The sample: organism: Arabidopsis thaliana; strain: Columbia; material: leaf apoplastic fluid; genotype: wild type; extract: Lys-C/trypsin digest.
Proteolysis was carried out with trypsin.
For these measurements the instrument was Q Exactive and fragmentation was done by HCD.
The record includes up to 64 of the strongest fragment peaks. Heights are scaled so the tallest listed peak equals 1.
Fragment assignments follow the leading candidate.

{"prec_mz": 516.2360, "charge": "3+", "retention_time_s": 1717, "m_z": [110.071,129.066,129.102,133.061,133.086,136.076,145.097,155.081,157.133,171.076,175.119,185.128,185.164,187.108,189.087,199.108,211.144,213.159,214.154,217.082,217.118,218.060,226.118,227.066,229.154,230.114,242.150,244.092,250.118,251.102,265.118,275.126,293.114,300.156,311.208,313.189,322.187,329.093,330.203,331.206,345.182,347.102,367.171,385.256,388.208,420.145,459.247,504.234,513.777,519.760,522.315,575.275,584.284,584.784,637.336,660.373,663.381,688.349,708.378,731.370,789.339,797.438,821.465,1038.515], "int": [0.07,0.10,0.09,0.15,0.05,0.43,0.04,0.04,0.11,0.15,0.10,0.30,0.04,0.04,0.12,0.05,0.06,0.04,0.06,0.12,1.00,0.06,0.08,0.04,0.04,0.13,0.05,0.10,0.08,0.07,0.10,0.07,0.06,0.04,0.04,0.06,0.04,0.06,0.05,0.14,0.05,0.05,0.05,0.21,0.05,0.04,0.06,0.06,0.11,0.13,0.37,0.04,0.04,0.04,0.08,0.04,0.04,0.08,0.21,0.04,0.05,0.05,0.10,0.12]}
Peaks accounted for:
175.12 → y(1)
385.26 → y(3)
522.32 → y(4)
637.34 → y(5)
708.38 → y(6)
821.47 → y(7)
1038.52 → y(9)
519.76 → y(9)(2+)
584.28 → y(10)(2+)
217.08 → b(2)
575.28 → y(10)-H2O(2+)
189.09 → a(2)
300.16 → int IAD
329.09 → int EGC[Carbamidomethyl]-H2O
347.10 → int EGC[Carbamidomethyl]
110.07 → immonium H
136.08 → immonium Y
584.78 → y(10)(2+) 13C
Match: TDYEGC[Carbamidomethyl]IADHPIR (99%)
Formula: C65H99N19O23S; Monoisotopic mass: 1545.6882 Da; Intensity explained: 35%; Bonds covered: 9 of 12; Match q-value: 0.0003; Protein: Early nodulin-like protein 17 (ENODL17, Q39131); Position in protein: 75-87; Measured neutral mass: 1545.686 Da; Order not fixed by the main ion series: T1-D2, G5-C6, P11-I12